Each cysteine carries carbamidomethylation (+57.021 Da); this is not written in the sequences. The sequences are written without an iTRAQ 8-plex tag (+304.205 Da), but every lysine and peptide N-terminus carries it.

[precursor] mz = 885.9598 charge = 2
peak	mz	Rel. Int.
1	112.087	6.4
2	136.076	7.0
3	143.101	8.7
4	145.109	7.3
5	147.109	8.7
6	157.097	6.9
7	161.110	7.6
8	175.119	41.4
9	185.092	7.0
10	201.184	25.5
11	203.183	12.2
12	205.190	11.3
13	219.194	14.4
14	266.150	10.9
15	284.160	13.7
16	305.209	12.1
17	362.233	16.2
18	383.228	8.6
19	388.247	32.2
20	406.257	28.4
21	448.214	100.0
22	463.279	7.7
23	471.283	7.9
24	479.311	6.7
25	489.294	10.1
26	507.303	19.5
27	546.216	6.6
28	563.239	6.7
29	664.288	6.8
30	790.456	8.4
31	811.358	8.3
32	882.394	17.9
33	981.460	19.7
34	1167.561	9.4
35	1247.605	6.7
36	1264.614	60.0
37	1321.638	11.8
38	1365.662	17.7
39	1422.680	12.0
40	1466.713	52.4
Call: TTPSVVAFTN[Deamidated]SGER
Estimated confidence: 0.99
Chemical formula: C69[13C]7H123N20[15N]O27 | Bonds covered: 10 of 13 | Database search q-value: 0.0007 | Organism: Phaeodactylum tricornutum | Observed mass: 1769.905 Da | Stretches of unproven order: S4-V5, S11-E13
Matched peaks: {"imm. R-NH3": 112.09, "internal PS-CO": 157.10, "y1": 175.12, "internal PS": 185.09, "internal PSV-H2O": 266.15, "internal PSV": 284.16, "internal PSVV": 383.23, "b1": 406.26, "y4": 448.21, "a2": 479.31, "b2-H2O": 489.29, "b2": 507.30, "y5-NH3": 546.22, "y5": 563.24, "y6": 664.29, "b5": 790.46, "y7": 811.36, "y8": 882.39, "y9": 981.46, "y11": 1167.56, "y12": 1264.61, "y13": 1365.66}

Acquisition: Species sampled: Phaeodactylum tricornutum. Recorded for this sample: material: cells. Digestion protease: trypsin. The data come from LTQ Orbitrap Velos.